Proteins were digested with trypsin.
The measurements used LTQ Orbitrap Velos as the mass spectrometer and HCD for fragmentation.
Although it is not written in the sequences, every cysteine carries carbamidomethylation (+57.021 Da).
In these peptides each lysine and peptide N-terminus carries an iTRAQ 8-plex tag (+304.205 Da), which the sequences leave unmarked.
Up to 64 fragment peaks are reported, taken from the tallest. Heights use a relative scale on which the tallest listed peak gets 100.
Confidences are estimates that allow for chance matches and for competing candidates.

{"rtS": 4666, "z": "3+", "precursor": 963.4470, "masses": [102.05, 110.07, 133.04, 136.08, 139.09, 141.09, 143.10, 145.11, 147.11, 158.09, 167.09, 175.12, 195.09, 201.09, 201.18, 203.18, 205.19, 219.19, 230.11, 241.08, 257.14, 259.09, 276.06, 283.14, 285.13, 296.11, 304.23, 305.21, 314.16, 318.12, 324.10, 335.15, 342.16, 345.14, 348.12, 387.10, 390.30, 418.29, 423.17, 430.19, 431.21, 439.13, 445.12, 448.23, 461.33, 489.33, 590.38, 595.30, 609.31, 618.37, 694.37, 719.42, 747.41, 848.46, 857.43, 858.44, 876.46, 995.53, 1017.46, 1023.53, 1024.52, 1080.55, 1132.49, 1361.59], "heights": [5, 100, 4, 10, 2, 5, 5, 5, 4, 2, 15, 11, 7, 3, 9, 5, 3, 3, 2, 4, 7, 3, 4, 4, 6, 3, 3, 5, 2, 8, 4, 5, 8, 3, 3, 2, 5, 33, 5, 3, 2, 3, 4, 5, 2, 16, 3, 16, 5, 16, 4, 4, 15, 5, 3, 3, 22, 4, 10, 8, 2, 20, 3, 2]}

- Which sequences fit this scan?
  LAEEEFGHFYTQDCYVFLCR
Confidence: 0.99

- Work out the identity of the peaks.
  y1 175.12 | y2 335.15 | y3 448.23 | y4 595.30 | y5 694.37 | y6 857.43 | y7 1017.46 | y8 1132.49 | y10 1361.59 | b1 418.29 | b2 489.33 | b3 618.37 | b4 747.41 | b5 876.46 | b6 1023.53 | b7 1080.55 | b8²⁺ 609.31 | y1-NH3 158.09 | y2-NH3 318.12 | y3-NH3 431.21 | b5-H2O 858.44 | a1 390.30 | a2 461.33 | a3 590.38 | a4 719.42 | a5 848.46 | a6 995.53 | internal GH-CO 167.09 | internal GH 195.09 | internal AE 201.09 | internal TQ 230.11 | internal EE-H2O 241.08 | internal HF-CO 257.14 | internal EE 259.09 | internal DC 276.06 | internal HF 285.13 | internal CY-CO 296.11 | internal CY 324.10 | internal FGH 342.16 | internal TQD 345.14 | internal CYV 423.17 | internal DCY 439.13 | Imm-E 102.05 | Imm-H 110.07 | Imm-C(cam) 133.04 | Imm-Y 136.08 | whole tag 305.21 | b6 13C 1024.52

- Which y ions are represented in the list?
  y1, y2, y3, y4, y5, y6, y7, y8 and y10.

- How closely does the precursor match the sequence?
  The error is -2.1 ppm, given a calculated m/z of 963.4490.

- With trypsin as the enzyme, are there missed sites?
  It has none.